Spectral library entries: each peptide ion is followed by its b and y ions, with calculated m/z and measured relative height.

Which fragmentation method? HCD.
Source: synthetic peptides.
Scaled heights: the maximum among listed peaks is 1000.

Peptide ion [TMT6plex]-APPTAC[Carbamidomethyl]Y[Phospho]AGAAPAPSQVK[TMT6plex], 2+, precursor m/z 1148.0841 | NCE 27
> 301.207; 320 [b1]
> 376.276; 140 [y1]
> 398.260; 20 [b2]
> 475.344; 40 [y2]
> 596.361; 40 [b4]
> 603.403; 10 [y3]
> 667.398; 40 [b5]
> 787.488; 160 [y5]
> 949.458; 10 [y16(2+)]
> 955.577; 250 [y7]
> 997.984; 1000 [y17(2+)]
> 1026.615; 80 [y8]
> 1097.652; 10 [y9]
> 1141.495; 30 [b8]
> 1154.673; 30 [y10]
> 1198.516; 10 [b9]
> 1225.710; 20 [y11]
> 1269.554; 60 [b10]
> 1340.591; 150 [b11]
> 1468.740; 10 [y12]
> 1508.681; 80 [b13]
> 1628.771; 20 [y13]
> 1919.892; 20 [b17]
> 1994.961; 50 [y17]

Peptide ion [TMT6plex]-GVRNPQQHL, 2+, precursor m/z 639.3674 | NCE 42
> 269.161; 1000 [y2]
> 287.192; 200 [b1]
> 386.260; 200 [b2]
> 441.261; 620 [b6(2+)]
> 505.291; 650 [b7(2+)]
> 542.361; 380 [b3]
> 573.820; 350 [b8(2+)]
> 622.331; 400 [y5]
> 881.515; 340 [b6]
> 1009.574; 430 [b7]

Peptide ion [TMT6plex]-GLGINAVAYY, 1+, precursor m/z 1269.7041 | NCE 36
> 182.081; 10 [y1]
> 287.192; 220 [b1]
> 400.276; 210 [b2]
> 457.297; 540 [b3]
> 570.381; 300 [b4]
> 684.424; 1000 [b5]
> 755.461; 780 [b6]
> 854.530; 350 [b7]
> 925.567; 150 [b8]
> 1088.630; 20 [b9]

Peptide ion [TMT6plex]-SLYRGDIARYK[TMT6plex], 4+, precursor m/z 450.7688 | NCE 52
> 317.202; 1000 [b1]
> 375.229; 70 [b4(2+)]
> 376.276; 320 [y1]
> 383.742; 30 [y4(2+)]
> 403.740; 30 [b5(2+)]
> 430.286; 460 [b2]
> 440.284; 40 [y5(2+)]
> 461.253; 560 [b6(2+)]
> 517.795; 20 [b7(2+)]
> 526.309; 20 [y7(2+)]
> 539.339; 150 [y2]
> 553.314; 20 [b8(2+)]
> 593.350; 80 [b3]
> 749.451; 40 [b4]
> 921.499; 20 [b6]
> 1034.583; 10 [b7]

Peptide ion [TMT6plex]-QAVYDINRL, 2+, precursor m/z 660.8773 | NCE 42
> 132.102; 50 [y1]
> 288.203; 80 [y2]
> 358.229; 640 [b1]
> 402.246; 730 [y3]
> 429.266; 710 [b2]
> 515.330; 720 [y4]
> 528.334; 620 [b3]
> 595.330; 70 [b8(2+)]
> 630.357; 40 [y5]
> 691.398; 130 [b4]
> 793.420; 80 [y6]
> 806.425; 1000 [b5]
> 892.489; 70 [y7]
> 919.509; 60 [b6]
> 963.526; 150 [y8]
> 1033.552; 80 [b7]

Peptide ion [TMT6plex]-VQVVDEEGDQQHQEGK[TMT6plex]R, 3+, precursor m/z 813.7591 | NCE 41
> 175.119; 420 [y1]
> 295.203; 110 [y3(2+)]
> 329.239; 670 [b1]
> 423.753; 40 [y5(2+)]
> 457.297; 1000 [b2]
> 492.283; 190 [y6(2+)]
> 556.366; 550 [b3]
> 589.398; 230 [y3]
> 620.341; 350 [y8(2+)]
> 655.434; 290 [b4]
> 706.366; 120 [y10(2+)]
> 718.441; 120 [y4]
> 770.461; 550 [b5]
> 770.887; 80 [y11(2+)]
> 797.389; 30 [b12(2+)]
> 835.408; 120 [y12(2+)]
> 846.500; 110 [y5]
> 892.922; 40 [y13(2+)]
> 899.504; 170 [b6]
> 942.456; 30 [y14(2+)]
> 983.558; 180 [y6]
> 1028.546; 120 [b7]
> 1085.568; 110 [b8]
> 1111.617; 60 [y7]
> 1133.079; 40 [b16(2+)]
> 1200.595; 260 [b9]
> 1239.676; 110 [y8]
> 1328.653; 40 [b10]
> 1411.724; 80 [y10]
> 1456.712; 40 [b11]
> 1669.809; 30 [y12]

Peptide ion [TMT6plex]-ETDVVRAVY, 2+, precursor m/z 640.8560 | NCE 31
> 182.081; 90 [y1]
> 281.150; 70 [y2]
> 352.187; 10 [y3]
> 359.213; 210 [b1]
> 460.260; 60 [b2]
> 465.266; 560 [b6(2+)]
> 500.785; 280 [b7(2+)]
> 508.288; 50 [y4]
> 550.319; 530 [b8(2+)]
> 575.287; 1000 [b3]
> 607.356; 60 [y5]
> 674.356; 690 [b4]
> 706.425; 780 [y6]
> 773.424; 290 [b5]
> 821.452; 80 [y7]
> 922.499; 270 [y8]

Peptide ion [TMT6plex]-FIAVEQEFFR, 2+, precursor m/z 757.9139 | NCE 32
> 175.119; 520 [y1]
> 322.187; 60 [y2]
> 377.239; 1000 [b1]
> 469.256; 500 [y3]
> 490.323; 630 [b2]
> 561.360; 570 [b3]
> 598.298; 70 [y4]
> 660.428; 640 [b4]
> 726.357; 470 [y5]
> 789.471; 670 [b5]
> 855.400; 300 [y6]
> 917.529; 280 [b6]
> 954.468; 320 [y7]
> 1025.505; 980 [y8]
> 1046.572; 730 [b7]
> 1138.589; 900 [y9]
> 1193.640; 330 [b8]
> 1340.709; 200 [b9]

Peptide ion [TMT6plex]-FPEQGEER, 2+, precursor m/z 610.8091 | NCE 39
> 175.119; 740 [y1]
> 304.162; 800 [y2]
> 377.239; 1000 [b1]
> 422.693; 40 [y7(2+)]
> 433.204; 20 [y3]
> 474.291; 30 [b2]
> 490.226; 70 [y4]
> 603.334; 330 [b3]
> 618.284; 280 [y5]
> 731.393; 120 [b4]
> 747.327; 40 [y6]
> 788.414; 110 [b5]
> 844.380; 810 [y7]
> 917.457; 190 [b6]
> 1046.499; 90 [b7]

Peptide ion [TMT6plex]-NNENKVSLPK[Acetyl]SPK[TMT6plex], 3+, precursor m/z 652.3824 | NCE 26
> 237.168; 30 [y2(2+)]
> 365.737; 10 [y4(2+)]
> 376.276; 120 [y1]
> 414.263; 1000 [y5(2+)]
> 415.222; 100 [b5(2+)]
> 464.756; 40 [b6(2+)]
> 470.805; 100 [y6(2+)]
> 473.328; 380 [y2]
> 508.272; 50 [b7(2+)]
> 514.321; 10 [y7(2+)]
> 560.361; 320 [y3]
> 564.814; 130 [b8(2+)]
> 698.393; 30 [b10(2+)]
> 730.466; 60 [y4]
> 741.909; 20 [b11(2+)]
> 790.436; 10 [b12(2+)]
> 827.519; 760 [y5]
> 928.505; 50 [b6]
> 940.603; 40 [y6]
> 1015.537; 90 [b7]
> 1027.635; 60 [y7]
> 1126.703; 10 [y8]
> 1128.621; 240 [b8]

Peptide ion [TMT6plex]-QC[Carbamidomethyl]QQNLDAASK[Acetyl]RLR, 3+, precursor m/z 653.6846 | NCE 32
> 175.119; 130 [y1]
> 222.656; 10 [y3(2+)]
> 288.203; 30 [y2]
> 351.224; 20 [y5(2+)]
> 358.229; 90 [b1]
> 386.743; 20 [y6(2+)]
> 422.262; 1000 [y7(2+)]
> 479.775; 20 [y8(2+)]
> 518.259; 60 [b2]
> 536.317; 10 [y9(2+)]
> 593.339; 20 [y10(2+)]
> 646.318; 100 [b3]
> 657.368; 20 [y11(2+)]
> 721.397; 20 [y12(2+)]
> 774.377; 70 [b4]
> 801.412; 50 [y13(2+)]
> 836.425; 50 [b12(2+)]
> 843.516; 40 [y7]
> 888.419; 70 [b5]
> 892.967; 70 [b13(2+)]
> 958.543; 20 [y8]
> 1001.504; 10 [b6]
> 1116.531; 170 [b7]

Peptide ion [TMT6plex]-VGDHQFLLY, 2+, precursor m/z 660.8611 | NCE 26
> 295.165; 40 [y2]
> 319.677; 10 [b4(2+)]
> 383.706; 420 [b5(2+)]
> 457.240; 930 [b6(2+)]
> 501.287; 40 [b3]
> 513.782; 1000 [b7(2+)]
> 570.324; 280 [b8(2+)]
> 638.346; 90 [b4]
> 766.405; 60 [b5]
> 913.473; 40 [b6]
> 1026.557; 30 [b7]

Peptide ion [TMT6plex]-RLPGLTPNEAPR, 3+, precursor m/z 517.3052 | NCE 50
> 172.108; 39 [y3(2+)]
> 175.119; 1000 [y1]
> 193.639; 619 [b1(2+)]
> 250.181; 53 [b2(2+)]
> 272.172; 605 [y2]
> 298.708; 105 [b3(2+)]
> 327.218; 395 [b4(2+)]
> 343.209; 540 [y3]
> 383.760; 92 [b5(2+)]
> 386.271; 487 [b1]
> 434.284; 224 [b6(2+)]
> 472.251; 224 [y4]
> 482.811; 26 [b7(2+)]
> 499.355; 66 [b2]
> 539.832; 118 [b8(2+)]
> 586.294; 540 [y5]
> 653.430; 263 [b4]
> 683.347; 500 [y6]
> 766.514; 66 [b5]
> 784.395; 39 [y7]
> 867.561; 53 [b6]
> 1051.553; 39 [y10]
> 1078.657; 39 [b8]